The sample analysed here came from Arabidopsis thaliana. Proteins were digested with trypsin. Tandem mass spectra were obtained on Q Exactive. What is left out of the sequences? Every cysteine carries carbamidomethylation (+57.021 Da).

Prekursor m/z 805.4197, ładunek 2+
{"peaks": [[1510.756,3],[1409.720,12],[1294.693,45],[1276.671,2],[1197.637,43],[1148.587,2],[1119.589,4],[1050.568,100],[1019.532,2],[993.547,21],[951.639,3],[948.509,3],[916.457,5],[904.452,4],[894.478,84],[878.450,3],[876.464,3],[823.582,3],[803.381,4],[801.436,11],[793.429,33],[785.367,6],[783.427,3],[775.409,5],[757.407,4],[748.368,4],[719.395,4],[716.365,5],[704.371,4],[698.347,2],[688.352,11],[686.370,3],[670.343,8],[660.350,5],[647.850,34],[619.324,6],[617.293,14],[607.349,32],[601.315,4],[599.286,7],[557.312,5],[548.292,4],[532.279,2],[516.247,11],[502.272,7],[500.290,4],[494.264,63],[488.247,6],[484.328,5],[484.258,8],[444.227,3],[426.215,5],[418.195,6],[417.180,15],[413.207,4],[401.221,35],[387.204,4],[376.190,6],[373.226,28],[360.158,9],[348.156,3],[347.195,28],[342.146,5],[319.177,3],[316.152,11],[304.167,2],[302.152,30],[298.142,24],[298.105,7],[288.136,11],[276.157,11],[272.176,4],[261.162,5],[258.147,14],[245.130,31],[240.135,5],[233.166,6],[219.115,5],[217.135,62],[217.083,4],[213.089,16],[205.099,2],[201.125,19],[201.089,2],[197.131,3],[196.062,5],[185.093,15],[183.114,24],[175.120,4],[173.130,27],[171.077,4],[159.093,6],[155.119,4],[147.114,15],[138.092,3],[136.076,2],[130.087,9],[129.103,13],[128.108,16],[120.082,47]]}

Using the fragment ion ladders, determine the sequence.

Precursor m/z = 805.4197, charge = 2+, neutral mass = 1608.825 Da.

The y series is read from the C-terminus and starts from water plus a proton (19.018):
y1 147.114: +128.096 = K
y2 276.157: +129.043 = E
y3 347.195: +71.038 = A
y4 494.264: +147.069 = F
y5 607.349: +113.085 = L/I
y6 793.429: +186.080 = W
y7 894.478: +101.049 = T
y8 993.547: +99.069 = V
y9 1050.568: +57.021 = G
y10 1197.637: +147.069 = F
y11 1294.693: +97.056 = P
y12 1409.720: +115.027 = D
y13 1510.756: +101.036 = T
End of the y ladder to MH+: 99.08 = V

Here is the b series, read from the N-terminus and starting from a proton (1.007):
b2 201.125: +200.118 = a gap consistent with L/I + S, or T + V
b3 316.152: +115.027 = D
b4 413.207: +97.055 = P
b6 617.293: +204.086 = a gap consistent with F + G
b7 716.365: +99.072 = V

The match is VTDPFGVTWIFAEK (calculated mass 1608.819 Da). Telling L from I takes more than these masses.

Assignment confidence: 0.99
Annotation: immonium F at 120.082, y1-H2O at 129.103, y1-NH3 at 130.087, y1 at 147.114, immonium W at 159.093, a2 at 173.130, b2-H2O at 183.114, internal DP-CO at 185.093, internal AE at 201.089, b2 at 201.125, internal FG at 205.099, internal DP at 213.089, internal TD at 217.083, internal PF-CO at 217.135, internal FA at 219.115, internal IF-CO at 233.166, internal PF at 245.130, y2-H2O at 258.147, internal IF at 261.162, y2 at 276.157, internal TW at 288.136, b3-H2O at 298.142, internal PFG at 302.152, internal FGV at 304.167, b3 at 316.152, y3 at 347.195, internal FAE at 348.156, internal DPF at 360.158, internal VTW at 387.204, internal TWI at 401.221, b4 at 413.207, internal DPFG at 417.180, internal GVTW at 444.227, y4 at 494.264, internal VTWI at 500.290, internal PFGVT at 502.272, internal TWIF at 548.292, b6-H2O at 599.286, y5 at 607.349, b6 at 617.293, y11++ at 647.850, internal PFGVTW at 688.352, b7 at 716.365, y6 at 793.429, y7-H2O at 876.464, y7 at 894.478, y8 at 993.547, y9 at 1050.568, y10 at 1197.637, y11-H2O at 1276.671, y11 at 1294.693, y12 at 1409.720, y13 at 1510.756